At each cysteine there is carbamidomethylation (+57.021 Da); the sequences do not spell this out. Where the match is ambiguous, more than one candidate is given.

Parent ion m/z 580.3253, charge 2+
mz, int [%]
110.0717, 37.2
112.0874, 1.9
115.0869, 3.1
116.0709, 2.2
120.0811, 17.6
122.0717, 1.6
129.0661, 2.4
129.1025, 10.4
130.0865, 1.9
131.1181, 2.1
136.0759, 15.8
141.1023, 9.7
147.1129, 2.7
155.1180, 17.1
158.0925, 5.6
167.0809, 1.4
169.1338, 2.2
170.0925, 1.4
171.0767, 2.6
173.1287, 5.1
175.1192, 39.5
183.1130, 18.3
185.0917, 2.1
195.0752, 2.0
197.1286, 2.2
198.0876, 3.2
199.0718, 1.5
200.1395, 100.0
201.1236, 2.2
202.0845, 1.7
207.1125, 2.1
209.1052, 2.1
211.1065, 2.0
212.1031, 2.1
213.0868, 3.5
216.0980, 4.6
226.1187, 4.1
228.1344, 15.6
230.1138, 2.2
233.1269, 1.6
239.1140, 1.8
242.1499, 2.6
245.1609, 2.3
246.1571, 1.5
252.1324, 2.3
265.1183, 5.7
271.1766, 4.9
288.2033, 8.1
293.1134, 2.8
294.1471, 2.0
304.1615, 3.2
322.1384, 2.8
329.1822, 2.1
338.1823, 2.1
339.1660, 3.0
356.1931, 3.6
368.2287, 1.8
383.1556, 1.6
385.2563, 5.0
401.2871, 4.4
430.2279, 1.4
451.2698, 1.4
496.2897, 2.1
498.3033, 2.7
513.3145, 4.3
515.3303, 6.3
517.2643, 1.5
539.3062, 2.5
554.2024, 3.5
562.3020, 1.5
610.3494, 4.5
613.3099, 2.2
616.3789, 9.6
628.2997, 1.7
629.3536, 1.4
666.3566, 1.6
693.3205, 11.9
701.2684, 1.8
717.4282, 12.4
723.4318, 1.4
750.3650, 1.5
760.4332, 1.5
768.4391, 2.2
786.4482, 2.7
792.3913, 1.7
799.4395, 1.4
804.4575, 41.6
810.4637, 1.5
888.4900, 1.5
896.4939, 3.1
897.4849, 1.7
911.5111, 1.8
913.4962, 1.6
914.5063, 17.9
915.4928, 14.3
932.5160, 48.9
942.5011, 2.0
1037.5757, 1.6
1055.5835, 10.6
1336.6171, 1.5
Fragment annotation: y(1) +R 175.1192, y(2) +L 288.2033, y(3) +L 401.2871, y(4) +N 515.3303, y(5) +T 616.3789, y(6) +T 717.4282, y(7) +S 804.4575, y(8) +Q 932.5160, b(2) +NI 228.1344, b(3) +Q 356.1931, y(1)-NH3 158.0925, y(2)-NH3 271.1766, y(4)-NH3 498.3033, y(7)-H2O 786.4482, y(8)-H2O 914.5063, y(8)-NH3 915.4928, b(2)-NH3 211.1065, b(3)-H2O 338.1823, b(3)-NH3 339.1660, b(6)-NH3 628.2997, a(2) 200.1395, int(QS-H2O) 198.0876, int(QS) 216.0980, int(IQ) 242.1499, int(IQS) 329.1822, int(IQST) 430.2279, immonium R-NH3 112.0874
Peptide call: NIQSTTNLLR
Reliability: very high
PTMs: none | Chemical formula: C48H86N16O17 | Calculated monoisotopic mass: 1158.6357 Da | Explained intensity: 55% | Bonds covered: 8 of 9 | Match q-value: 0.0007 | Residues the ladder does not order: N1-I2

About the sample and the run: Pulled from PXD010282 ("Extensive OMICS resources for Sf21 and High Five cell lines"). The study covers Spodoptera frugiperda and Trichoplusia ni. Conditions of this sample: strain: Sf21; material: cells; extract: tryptic peptides, high pH reversed-phase prefractionated; method: MaxQuant Andromeda peak list, HCD FTMS. The proteins underwent trypsin digestion. Peaks come from MaxQuant's processed lists, in which most multiply charged fragments are given as 1+.